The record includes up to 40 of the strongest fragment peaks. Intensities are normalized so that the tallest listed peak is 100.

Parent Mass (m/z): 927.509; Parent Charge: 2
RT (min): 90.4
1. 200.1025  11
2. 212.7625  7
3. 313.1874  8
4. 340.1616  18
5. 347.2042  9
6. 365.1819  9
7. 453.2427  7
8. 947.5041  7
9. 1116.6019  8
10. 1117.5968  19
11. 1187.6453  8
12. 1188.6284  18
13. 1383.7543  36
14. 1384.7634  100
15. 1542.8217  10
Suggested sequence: QALSAPVAGLNASVLDATR
Estimated confidence: 90%
Could also be: none
Modified residues: none
Calculated mass: 1853.0007 Da
Bonds covered: 6 of 18
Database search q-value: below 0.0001
Measured neutral mass: 1853.003 Da
Order taken from the database: Q1-A2, S4-A5, P6-V7, G9-D16, A17-R19
Peaks accounted for: {"b2+": 200.1025, "b3+": 313.1874, "y3+": 347.2042, "b5-H2O+": 453.2427, "y11+": 1116.6019, "y12+": 1187.6453, "y14+": 1383.7543}

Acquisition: This one is from Microbacterium sp. Sample conditions: strain: Viu2A. The proteins were cleaved with trypsin. The peptides were measured on Q Exactive HF.